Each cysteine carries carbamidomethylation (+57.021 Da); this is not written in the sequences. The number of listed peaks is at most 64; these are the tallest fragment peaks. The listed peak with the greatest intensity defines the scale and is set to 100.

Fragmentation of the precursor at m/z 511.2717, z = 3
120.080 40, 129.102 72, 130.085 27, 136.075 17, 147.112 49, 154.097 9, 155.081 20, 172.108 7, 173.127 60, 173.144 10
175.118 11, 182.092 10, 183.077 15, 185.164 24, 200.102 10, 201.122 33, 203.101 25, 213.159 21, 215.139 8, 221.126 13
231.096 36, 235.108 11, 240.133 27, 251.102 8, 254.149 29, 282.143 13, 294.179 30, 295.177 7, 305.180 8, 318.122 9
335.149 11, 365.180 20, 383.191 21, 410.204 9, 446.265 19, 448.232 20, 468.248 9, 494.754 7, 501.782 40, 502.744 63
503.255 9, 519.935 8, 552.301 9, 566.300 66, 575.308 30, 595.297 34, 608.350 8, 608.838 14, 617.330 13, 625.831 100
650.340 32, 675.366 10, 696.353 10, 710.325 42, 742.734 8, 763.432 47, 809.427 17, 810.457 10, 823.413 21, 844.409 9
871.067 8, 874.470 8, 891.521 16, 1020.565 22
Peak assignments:
625.831  y10²⁺
129.102  y1-H2O
566.300  y9-H2O²⁺
173.127  int(VT-CO)
147.112  y1
763.432  y6
501.782  y8-H2O²⁺
120.080  F immonium
231.096  int(TE)
201.122  int(VT)
294.179  y2
575.308  y9²⁺
254.149  a3
130.085  y1-NH3
203.101  int(TE-CO)
1020.565  y8
383.191  b4
365.180  b4-H2O
155.081  a2
446.265  y7²⁺
891.521  y7
183.077  b2
282.143  b3
675.366  y11²⁺
Proposed peptide: (-18.01)-EAVTEEKLNELFK (medium)

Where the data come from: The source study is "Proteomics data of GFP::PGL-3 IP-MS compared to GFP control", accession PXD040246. The sample was prepared from Caenorhabditis elegans. The sample: material: embryos; treatment: heat stress (26 °C); extract: GFP-Trap immunoprecipitation. Digest: trypsin. Instrument: Orbitrap Exploris 480; fragmentation: HCD.